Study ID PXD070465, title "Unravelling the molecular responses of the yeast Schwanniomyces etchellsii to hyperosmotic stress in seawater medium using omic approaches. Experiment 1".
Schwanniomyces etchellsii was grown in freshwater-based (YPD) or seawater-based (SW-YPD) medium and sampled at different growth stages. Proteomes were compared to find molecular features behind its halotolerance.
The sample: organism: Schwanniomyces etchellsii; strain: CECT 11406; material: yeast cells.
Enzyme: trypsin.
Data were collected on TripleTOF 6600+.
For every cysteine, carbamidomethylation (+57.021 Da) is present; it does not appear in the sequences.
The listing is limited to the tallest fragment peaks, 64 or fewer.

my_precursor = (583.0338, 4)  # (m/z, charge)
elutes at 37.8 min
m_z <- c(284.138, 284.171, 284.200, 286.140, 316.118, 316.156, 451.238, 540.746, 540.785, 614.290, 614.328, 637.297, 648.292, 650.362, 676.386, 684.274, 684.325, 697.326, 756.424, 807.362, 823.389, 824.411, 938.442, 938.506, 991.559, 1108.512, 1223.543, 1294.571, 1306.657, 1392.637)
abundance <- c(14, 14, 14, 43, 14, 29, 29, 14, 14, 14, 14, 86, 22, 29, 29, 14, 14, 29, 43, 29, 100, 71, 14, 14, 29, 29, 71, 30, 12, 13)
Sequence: AHDHFAQMAVDAVLSVADFER, probable, 90%
Error: +4.5 ppm | Explained intensity: 47% | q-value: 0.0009 | Precursor neutral mass: 2328.106 Da | Stretches of unproven order: A1-Q7, M8-V10, S15-V16, A17-D18, F19-R21
Marked peaks:
ion	m/z
int(AVL)	284.200
y3	451.238
y5	637.297
b13^2	697.326
b7	807.362
y7	823.389
b10	1108.512
b11	1223.543
b12	1294.571